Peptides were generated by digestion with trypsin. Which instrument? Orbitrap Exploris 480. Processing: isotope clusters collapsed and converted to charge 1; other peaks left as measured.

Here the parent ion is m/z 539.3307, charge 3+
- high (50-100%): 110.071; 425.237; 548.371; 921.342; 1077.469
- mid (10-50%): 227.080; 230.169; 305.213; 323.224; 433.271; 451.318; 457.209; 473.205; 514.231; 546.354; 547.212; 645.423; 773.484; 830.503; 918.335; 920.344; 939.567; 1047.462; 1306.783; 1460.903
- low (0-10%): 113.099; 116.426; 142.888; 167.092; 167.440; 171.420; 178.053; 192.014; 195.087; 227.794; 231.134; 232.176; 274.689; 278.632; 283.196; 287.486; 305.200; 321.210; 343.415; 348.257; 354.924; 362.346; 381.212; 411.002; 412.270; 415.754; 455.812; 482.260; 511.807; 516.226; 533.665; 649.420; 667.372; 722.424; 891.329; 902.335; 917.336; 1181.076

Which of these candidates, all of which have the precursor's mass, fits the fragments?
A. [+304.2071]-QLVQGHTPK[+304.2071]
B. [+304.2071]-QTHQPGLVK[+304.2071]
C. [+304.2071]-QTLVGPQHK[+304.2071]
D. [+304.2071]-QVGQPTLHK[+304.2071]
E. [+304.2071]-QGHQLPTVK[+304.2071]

Final answer: A, [+304.2071]-QLVQGHTPK[+304.2071].

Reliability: 99%
Annotated peaks: 110.071: imm H | 274.689: y2(2+) | 305.213: cleaved tag | 433.271: b1 | 451.318: y1 | 546.354: b2 | 548.371: y2 | 645.423: b3 | 649.420: y3 | 773.484: b4 | 830.503: b5